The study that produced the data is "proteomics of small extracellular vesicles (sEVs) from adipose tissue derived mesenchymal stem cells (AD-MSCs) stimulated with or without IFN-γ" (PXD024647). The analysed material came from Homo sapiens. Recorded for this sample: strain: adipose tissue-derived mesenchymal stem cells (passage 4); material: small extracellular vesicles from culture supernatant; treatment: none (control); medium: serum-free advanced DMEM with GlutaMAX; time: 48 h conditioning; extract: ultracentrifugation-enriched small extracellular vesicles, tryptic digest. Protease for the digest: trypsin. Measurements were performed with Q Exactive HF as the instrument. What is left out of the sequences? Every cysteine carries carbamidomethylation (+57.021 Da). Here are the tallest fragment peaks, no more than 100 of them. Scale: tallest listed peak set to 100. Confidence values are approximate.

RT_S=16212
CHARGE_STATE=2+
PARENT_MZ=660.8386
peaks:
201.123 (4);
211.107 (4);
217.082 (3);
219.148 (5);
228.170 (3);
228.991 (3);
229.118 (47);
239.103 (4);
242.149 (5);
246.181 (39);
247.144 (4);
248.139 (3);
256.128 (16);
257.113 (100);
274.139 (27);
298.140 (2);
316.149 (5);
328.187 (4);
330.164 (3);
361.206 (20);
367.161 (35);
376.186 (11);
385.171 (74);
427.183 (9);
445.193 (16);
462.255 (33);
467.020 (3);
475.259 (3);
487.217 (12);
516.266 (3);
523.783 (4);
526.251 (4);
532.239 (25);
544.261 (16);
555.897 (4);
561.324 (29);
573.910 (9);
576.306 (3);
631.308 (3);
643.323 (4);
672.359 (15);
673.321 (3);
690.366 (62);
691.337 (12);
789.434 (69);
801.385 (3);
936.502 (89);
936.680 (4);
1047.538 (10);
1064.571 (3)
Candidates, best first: {"(fo)-DLQFVEVTDVK": "good, 85%"}
Elemental formula: C59H93N13O21
Matched intensity: 83%
Protein: Fibronectin (FN1, P02751)
Residues: 912-922
Protein's organism: Homo sapiens
Explained peaks:
internal VT 201.12
internal TD 217.08
internal FV-CO 219.15
y2-H2O 228.17
a2 229.12
b2-H2O 239.10
internal LQ 242.15
y2 246.18
internal FV 247.14
b2 257.11
internal VTD-H2O 298.14
internal VTD 316.15
internal VEV 328.19
internal EVT 330.16
y3 361.21
b3-H2O 367.16
internal FVE 376.19
b3 385.17
internal EVTD 445.19
y4 462.26
y9-H2O(2+) 523.78
b4 532.24
y5 561.32
b5 631.31
y6-H2O 672.36
y6 690.37
y7 789.43
y8 936.50
y9-NH3 1047.54